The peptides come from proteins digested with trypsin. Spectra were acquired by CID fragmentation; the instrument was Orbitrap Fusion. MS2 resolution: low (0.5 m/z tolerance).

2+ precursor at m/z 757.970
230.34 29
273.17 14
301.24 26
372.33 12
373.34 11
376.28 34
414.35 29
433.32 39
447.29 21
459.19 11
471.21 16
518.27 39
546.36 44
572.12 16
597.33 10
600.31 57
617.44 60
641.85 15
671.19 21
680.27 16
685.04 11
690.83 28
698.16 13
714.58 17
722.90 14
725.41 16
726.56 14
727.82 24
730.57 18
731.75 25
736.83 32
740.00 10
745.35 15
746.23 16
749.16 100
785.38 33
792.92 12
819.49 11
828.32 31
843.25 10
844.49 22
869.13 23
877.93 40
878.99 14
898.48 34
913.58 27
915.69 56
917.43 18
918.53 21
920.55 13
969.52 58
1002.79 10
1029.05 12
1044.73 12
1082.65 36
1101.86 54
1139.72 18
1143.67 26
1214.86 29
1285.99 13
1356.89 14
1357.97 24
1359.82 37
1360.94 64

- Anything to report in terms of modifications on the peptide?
  Yep: a TMT 6/10/11-plex tag on the N-terminus and a TMT 6/10/11-plex tag on K11.

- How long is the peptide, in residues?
  A total of 11 residues.

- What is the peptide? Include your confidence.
    [TMT6plex]-ALGEANLALGK[TMT6plex]	0.99

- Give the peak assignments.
  376.28 is y(1) +K[TMT6plex], 433.32 is y(2) +G, 546.36 is y(3) +L, 617.44 is y(4) +A, 730.57 is y(5) +L, 844.49 is y(6) +N, 915.69 is y(7) +A, 1044.73 is y(8) +E, 1101.86 is y(9) +G, 1214.86 is y(10) +L, 301.24 is b(1) +[TMT6plex]-A, 414.35 is b(2) +L, 471.21 is b(3) +G, 600.31 is b(4) +E, 785.38 is b(6) +AN, 898.48 is b(7) +L, 969.52 is b(8) +A, 1082.65 is b(9) +L, 1139.72 is b(10) +G, 273.17 is a(1), 749.16 is p-18(2+)

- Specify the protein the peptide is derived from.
  3'-5' exonuclease domain-containing protein (PAPYR_2681, A0ABQ8UNW7), residues 606 to 616.

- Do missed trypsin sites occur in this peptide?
  Zero missed sites.

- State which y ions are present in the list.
  y1, y2, y3, y4, y5, y6, y7, y8, y9 and y10.

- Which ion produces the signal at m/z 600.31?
  m/z 600.31 is assigned as b(4), that is, the first 4 residues (ALGE), charge 1+.